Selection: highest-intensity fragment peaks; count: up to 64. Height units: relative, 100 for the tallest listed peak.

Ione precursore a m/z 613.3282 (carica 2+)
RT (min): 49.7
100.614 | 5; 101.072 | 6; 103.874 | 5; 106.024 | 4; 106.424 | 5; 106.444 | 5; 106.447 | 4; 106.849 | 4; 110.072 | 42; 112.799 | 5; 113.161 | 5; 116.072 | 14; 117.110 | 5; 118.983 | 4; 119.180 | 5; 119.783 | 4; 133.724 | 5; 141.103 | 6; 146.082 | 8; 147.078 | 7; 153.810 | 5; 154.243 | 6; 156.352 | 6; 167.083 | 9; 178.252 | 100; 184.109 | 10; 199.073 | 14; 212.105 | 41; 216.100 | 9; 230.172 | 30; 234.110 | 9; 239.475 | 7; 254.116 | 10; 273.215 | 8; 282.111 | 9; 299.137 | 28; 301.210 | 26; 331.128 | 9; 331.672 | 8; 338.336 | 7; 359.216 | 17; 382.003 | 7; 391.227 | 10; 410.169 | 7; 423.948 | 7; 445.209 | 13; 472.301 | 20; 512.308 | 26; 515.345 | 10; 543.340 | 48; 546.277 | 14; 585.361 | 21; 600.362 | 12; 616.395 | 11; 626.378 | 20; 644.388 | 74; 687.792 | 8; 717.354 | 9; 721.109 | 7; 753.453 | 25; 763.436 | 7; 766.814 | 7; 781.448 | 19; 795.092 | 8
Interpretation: [TMT6plex]-ELATHPNSQ
Probability correct: 99%
Also possible: nothing close
PTMs: a TMT 6/10/11-plex tag on the N-terminus; Protein's organism: Desulfitobacterium hafniense; Observed mass: 1224.642 Da; Termini: one end was not made by the enzyme
Peak identities: {"644.39": "b4", "543.34": "b3", "110.07": "immonium H", "230.17": "cleaved tag", "299.14": "int(PNS)", "753.45": "a5", "626.38": "b4-H2O", "472.30": "b2", "781.45": "b5", "359.22": "b1", "445.21": "y4", "616.40": "a4", "391.23": "b5²⁺", "515.35": "a3", "234.11": "y2", "216.10": "y2-H2O", "331.13": "y3-NH3", "147.08": "y1", "763.44": "b5-H2O", "101.07": "immonium Q"}

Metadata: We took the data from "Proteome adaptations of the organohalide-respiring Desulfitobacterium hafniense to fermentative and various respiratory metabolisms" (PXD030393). The sample originates from Desulfitobacterium hafniense DCB-2. Recorded for this sample: strain: DCB-2; material: cells; extract: OFF-Gel peptide fraction; fraction: 04. Protein cleavage by trypsin. These are HCD spectra acquired on Orbitrap Fusion Lumos.